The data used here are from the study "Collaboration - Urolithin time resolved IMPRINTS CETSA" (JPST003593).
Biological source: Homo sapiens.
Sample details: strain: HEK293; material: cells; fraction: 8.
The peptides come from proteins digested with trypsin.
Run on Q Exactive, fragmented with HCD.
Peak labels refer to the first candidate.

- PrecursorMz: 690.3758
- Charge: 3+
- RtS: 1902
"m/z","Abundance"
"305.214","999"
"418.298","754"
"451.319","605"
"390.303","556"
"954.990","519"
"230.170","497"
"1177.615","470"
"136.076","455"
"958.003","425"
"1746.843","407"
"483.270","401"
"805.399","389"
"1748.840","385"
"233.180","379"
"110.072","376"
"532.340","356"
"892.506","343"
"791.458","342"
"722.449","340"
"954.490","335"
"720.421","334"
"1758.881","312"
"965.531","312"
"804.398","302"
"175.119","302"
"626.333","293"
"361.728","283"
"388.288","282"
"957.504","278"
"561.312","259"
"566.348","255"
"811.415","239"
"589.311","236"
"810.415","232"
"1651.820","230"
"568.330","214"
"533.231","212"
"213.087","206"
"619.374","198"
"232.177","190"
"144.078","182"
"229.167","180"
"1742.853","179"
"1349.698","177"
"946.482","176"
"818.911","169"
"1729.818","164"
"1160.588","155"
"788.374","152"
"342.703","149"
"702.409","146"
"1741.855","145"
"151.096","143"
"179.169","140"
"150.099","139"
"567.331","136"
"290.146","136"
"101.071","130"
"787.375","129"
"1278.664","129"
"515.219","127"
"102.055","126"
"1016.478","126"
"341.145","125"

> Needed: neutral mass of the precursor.
2068.106 Da, which is the difference m/z − 1.00728 multiplied by 3.

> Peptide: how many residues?
13 residues long.

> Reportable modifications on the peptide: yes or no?
Yes, the peptide has a TMTpro tag on the N-terminus and a TMTpro tag on K13.

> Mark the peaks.
y1 451.32
y2 566.35
y3 722.45
y3(2+) 361.73
y5 965.53
y5(2+) 483.27
y7 1177.62
y7(2+) 589.31
y8 1278.66
y9 1349.70
y12 1651.82
b1 418.30
b2 532.34
b3 619.37
b4 720.42
b5 791.46
b6 892.51
y7-NH3 1160.59
b4-H2O 702.41
a1 390.30
internal PDQ 341.15
internal DQDR 515.22
immonium Q 101.07
cleaved tag 305.21

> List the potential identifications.
[TMTpro]-INSTATPDQDRDK[TMTpro]
Confidence in the match: almost certain, 99%

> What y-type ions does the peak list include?
y1, y2, y3, y5, y7, y8, y9 and y12.

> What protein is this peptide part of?
STE20-like serine/threonine-protein kinase (SLK, Q9H2G2), residues 1092 to 1104.

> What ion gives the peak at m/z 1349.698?
Ion: y9. m/z: 1349.698. Corresponds to the last 9 residues (ATPDQDRDK), charge 1+.